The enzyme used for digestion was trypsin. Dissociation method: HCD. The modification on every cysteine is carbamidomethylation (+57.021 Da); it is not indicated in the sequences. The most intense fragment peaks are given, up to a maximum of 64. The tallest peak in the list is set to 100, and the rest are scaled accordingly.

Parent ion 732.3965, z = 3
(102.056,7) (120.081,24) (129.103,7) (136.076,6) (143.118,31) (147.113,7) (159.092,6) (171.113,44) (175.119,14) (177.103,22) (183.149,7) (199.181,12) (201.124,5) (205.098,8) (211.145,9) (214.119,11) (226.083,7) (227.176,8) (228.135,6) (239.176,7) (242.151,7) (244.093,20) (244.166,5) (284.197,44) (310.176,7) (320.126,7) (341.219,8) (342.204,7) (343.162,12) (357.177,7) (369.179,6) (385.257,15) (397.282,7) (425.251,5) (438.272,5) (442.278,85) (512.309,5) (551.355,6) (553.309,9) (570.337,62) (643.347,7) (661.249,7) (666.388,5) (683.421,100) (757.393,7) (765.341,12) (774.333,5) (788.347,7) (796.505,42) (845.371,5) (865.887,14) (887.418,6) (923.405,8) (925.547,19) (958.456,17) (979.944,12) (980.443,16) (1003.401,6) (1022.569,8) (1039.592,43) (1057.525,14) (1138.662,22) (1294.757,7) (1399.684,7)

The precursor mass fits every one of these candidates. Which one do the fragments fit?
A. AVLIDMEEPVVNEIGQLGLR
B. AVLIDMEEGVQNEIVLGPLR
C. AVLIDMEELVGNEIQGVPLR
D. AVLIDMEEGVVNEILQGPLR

D

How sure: 0.99
Peak annotations: 683.42 y6, 442.28 y4, 570.34 y5, 284.20 b3, 171.11 b2, 1039.59 y9, 796.51 y7, 143.12 a2, 1138.66 y10, 244.09 int NE, 925.55 y8, 958.46 b9, 385.26 y3, 1057.53 b10, 175.12 y1, 199.18 int LI-CO, 343.16 int VNE, 214.12 int VN, 553.31 y5-NH3, 211.15 int PL, 227.18 int LI, 1022.57 y9-NH3, 643.35 b6, 242.15 int LQ, 397.28 b4, 102.06 imm(E), 183.15 int PL-CO, 1294.76 y12, 1399.68 b13, 226.08 int NE-H2O, 342.20 int LID, 357.18 int NEI, 512.31 b5, 425.25 y4-NH3